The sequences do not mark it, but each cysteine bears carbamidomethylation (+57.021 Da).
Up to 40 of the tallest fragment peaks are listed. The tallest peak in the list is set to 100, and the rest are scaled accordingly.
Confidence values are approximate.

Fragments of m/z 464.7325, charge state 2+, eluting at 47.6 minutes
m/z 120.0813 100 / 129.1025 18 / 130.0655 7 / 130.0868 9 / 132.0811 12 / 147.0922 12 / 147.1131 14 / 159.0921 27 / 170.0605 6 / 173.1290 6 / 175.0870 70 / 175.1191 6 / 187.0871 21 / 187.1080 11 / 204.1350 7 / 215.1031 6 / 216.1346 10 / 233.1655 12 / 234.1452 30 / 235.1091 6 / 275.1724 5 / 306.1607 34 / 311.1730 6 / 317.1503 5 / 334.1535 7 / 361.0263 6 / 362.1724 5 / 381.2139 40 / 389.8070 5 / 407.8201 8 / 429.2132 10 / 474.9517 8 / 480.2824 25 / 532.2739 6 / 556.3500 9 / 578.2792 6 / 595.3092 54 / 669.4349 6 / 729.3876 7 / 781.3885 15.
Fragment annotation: 120.0813: imm. F | 129.1025: y1-H2O | 130.0868: y1-NH3 | 147.1131: y1 | 159.0921: imm. W | 187.1080: internal N(+0.98)V-CO | 215.1031: internal N(+0.98)V | 216.1346: y2-H2O | 234.1452: y2 | 235.1091: internal FS | 306.1607: a2 | 334.1535: b2 | 362.1724: internal N(+0.98)VF | 381.2139: y3 | 480.2824: y4 | 578.2792: y5-NH3 | 595.3092: y5 | 781.3885: y6
Best hit: FWN(+0.98)VFSK 99%
Modified residues: deamidation on N3 | Error: +1.5 ppm | Share of listed intensity explained: 64% | Taxon: Homo sapiens | Precursor neutral mass: 927.450 Da | Residues whose order the peaks leave open: none

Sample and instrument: The sample was prepared from Homo sapiens. Protease used: trypsin. Precursors were fragmented using HCD.